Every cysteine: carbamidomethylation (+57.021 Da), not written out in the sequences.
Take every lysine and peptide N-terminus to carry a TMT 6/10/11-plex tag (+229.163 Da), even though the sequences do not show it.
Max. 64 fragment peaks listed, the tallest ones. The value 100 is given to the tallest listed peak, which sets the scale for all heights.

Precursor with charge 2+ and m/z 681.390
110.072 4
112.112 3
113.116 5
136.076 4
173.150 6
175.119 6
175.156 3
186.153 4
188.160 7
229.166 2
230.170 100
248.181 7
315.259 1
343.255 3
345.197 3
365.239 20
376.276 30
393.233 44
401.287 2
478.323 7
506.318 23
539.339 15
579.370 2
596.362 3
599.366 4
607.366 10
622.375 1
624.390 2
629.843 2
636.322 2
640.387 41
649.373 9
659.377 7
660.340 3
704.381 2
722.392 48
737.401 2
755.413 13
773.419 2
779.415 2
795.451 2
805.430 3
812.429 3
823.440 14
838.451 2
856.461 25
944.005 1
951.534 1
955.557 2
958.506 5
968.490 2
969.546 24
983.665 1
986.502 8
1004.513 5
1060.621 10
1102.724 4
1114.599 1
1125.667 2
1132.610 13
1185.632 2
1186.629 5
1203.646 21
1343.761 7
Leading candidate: YLTDTYK
Certainty: 99%
Not ruled out: none found
Modifications: only the fixed ones | Molecular formula: C58[13C]8H102N10[15N]2O18 | Calculated mass: 1360.7644 Da | Explained intensity: 72% | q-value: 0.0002 | Observed mass: 1360.765 Da | Order not shown by the fragments: none
Fragment annotation:
110.072 4 ?
112.112 3 ?
113.116 5 ?
136.076 4 Y immonium
173.150 6 ?
175.119 6 ?
175.156 3 ?
186.153 4 ?
188.160 7 ?
229.166 2 ?
230.170 100 cleaved tag
248.181 7 ?
315.259 1 ?
343.255 3 ?
345.197 3 ?
365.239 20 a(1)+
376.276 30 y(1)+
393.233 44 b(1)+
401.287 2 ?
478.323 7 a(2)+
506.318 23 b(2)+
539.339 15 y(2)+
579.370 2 a(3)+
596.362 3 ?
599.366 4 ?
607.366 10 b(3)+
622.375 1 y(3)-H2O+
624.390 2 ?
629.843 2 ?
636.322 2 ?
640.387 41 y(3)+
649.373 9 ?
659.377 7 ?
660.340 3 ?
704.381 2 b(4)-H2O+
722.392 48 b(4)+
737.401 2 y(4)-H2O+
755.413 13 y(4)+
773.419 2 ?
779.415 2 ?
795.451 2 ?
805.430 3 b(5)-H2O+
812.429 3 ?
823.440 14 b(5)+
838.451 2 y(5)-H2O+
856.461 25 y(5)+
944.005 1 ?
951.534 1 y(6)-H2O+
955.557 2 ?
958.506 5 a(6)+
968.490 2 b(6)-H2O+
969.546 24 y(6)+
983.665 1 ?
986.502 8 b(6)+
1004.513 5 ?
1060.621 10 ?
1102.724 4 ?
1114.599 1 ?
1125.667 2 ?
1132.610 13 ?
1185.632 2 ?
1186.629 5 ?
1203.646 21 ?
1343.761 7 ?

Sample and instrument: In terms of species, the sample is from Staphylococcus aureus. The sample: tmt mix: ticagrelor doses and temperatures (2D thermal proteome profiling). The peptides come from proteins digested with trypsin. MS/MS acquired on Q Exactive.